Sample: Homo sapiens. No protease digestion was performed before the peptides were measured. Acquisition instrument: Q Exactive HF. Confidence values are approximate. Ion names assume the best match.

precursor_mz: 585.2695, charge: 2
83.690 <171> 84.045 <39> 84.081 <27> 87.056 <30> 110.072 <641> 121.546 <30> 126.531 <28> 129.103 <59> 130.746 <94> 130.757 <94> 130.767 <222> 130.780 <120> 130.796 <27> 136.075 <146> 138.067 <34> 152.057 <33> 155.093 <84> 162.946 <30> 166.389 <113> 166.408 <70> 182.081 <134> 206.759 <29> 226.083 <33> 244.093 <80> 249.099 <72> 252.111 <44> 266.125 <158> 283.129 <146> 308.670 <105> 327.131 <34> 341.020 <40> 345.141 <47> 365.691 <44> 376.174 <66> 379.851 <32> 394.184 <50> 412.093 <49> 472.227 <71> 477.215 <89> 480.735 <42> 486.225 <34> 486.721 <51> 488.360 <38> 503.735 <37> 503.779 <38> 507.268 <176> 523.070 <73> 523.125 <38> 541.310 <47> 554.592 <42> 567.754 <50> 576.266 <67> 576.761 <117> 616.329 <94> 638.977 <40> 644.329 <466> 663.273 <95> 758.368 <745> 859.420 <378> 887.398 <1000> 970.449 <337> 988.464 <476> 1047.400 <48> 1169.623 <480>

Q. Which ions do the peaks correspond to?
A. 182.081 (y1 +Y); 283.129 (y2 +T); 663.273 (y5 +HNE); 266.125 (b2 +HQ); 394.184 (b3 +Q); 507.268 (b4 +L); 644.329 (b5 +H); 758.368 (b6 +N); 988.464 (b8 +ET); 249.099 (b2-NH3); 376.174 (b3-H2O); 970.449 (b8-H2O); 486.225 (b8-NH3++); 616.329 (a5); 576.266 (prec-H2O++); 576.761 (prec-NH3++); 226.083 (internal NE-H2O); 244.093 (internal NE); 252.111 (internal HN); 327.131 (internal NET-H2O); 345.141 (internal NET); 84.045 (E-H2O immonium); 87.056 (N immonium); 110.072 (H immonium); 136.075 (Y immonium)

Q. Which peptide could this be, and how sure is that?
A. HQQLHNETY
Reliability: 0.99

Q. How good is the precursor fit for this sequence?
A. That is an error of -1.4 ppm, since the calculated m/z is 585.2703.

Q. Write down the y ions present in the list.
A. y1, y2 and y5.

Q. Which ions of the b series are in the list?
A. b2, b3, b4, b5, b6 and b8.